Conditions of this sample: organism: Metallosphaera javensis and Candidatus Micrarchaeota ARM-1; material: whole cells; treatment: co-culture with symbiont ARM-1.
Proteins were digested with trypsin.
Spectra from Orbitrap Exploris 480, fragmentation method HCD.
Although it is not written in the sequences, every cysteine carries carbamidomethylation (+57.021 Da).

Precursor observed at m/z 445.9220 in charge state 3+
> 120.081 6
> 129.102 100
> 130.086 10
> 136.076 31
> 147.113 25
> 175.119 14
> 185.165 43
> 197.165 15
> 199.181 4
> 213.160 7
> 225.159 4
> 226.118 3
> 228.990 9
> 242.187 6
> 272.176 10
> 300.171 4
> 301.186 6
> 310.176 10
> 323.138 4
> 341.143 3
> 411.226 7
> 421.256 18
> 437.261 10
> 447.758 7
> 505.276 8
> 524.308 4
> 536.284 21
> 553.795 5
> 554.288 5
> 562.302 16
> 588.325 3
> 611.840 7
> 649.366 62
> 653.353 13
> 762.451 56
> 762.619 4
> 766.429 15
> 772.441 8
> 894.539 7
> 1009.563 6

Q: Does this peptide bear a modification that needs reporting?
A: None.

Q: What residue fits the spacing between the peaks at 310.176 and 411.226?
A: The spacing of 101.050 matches threonine (T), whose residue mass is 101.048.

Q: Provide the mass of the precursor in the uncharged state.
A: First m/z − 1.00728, then × 3: 1334.744 Da.

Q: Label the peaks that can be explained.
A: 147.113 y1; 310.176 y2; 411.226 y3; 524.308 y4; 653.353 y5; 766.429 y6; 894.539 y7; 1009.563 y8; 505.276 y8^2; 562.302 y9^2; 611.840 y10^2; 213.160 b2; 129.102 y1-18; 130.086 y1-17; 553.795 y9-17^2; 185.165 a2; 136.076 immonium Y

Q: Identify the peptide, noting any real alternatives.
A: LVNDKIELTYK
Est. probability: 99%